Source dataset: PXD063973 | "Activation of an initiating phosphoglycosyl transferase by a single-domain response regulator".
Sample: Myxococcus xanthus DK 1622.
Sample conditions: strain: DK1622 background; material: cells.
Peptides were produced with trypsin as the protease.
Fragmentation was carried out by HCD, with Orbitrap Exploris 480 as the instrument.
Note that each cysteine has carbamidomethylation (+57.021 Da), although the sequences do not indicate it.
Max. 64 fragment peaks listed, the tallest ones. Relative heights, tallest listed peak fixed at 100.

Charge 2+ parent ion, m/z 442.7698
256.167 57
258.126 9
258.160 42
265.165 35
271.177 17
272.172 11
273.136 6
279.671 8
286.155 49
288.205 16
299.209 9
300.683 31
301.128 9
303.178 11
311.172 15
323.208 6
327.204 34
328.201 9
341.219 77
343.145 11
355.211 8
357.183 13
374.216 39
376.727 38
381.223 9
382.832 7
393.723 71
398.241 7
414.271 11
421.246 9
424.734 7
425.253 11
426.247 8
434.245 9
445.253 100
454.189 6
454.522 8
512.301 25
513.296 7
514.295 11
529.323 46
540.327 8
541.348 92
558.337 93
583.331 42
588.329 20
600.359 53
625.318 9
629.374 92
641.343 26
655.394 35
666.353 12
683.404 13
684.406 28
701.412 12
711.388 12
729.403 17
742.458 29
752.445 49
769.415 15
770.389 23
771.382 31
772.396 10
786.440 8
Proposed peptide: AALALAAAGR
Confidence in the match: 0.99
Matched intensity: 29%
Bonds covered: 6 of 9
Source protein: ATPase, AAA family (MXAN_6477, Q1CYC4)
Residues: 249-258
Taxon: Myxococcus xanthus
Residues whose order the peaks leave open: A8-R10
Identified fragments: b_3 = 256.167; y_6^2 = 279.671; a_4 = 299.209; y_3 = 303.178; b_4 = 327.204; y_4 = 374.216; y_5 = 445.253; y_6 = 558.337; y_7 = 629.374; y_8 = 742.458